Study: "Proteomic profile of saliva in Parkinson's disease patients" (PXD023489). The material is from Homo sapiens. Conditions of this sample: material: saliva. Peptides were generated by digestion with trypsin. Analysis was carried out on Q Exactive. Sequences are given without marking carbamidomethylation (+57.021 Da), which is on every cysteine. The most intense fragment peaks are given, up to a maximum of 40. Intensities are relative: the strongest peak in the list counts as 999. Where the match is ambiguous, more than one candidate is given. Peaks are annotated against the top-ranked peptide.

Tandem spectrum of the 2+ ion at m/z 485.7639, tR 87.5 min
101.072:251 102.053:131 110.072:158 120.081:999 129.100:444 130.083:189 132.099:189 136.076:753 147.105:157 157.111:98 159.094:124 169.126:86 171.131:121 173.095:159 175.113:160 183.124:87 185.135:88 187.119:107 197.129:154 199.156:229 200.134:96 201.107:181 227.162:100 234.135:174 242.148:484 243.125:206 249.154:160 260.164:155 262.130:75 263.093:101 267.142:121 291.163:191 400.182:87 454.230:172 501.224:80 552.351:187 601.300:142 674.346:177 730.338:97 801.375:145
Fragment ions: 101.07 immonium Q, 132.10 y1, 242.15 y2-H2O, 260.16 y2, 400.18 b4
Top candidate: VGDQPTLQL
Confidence in the match: likely
Neutral mass: 969.513 Da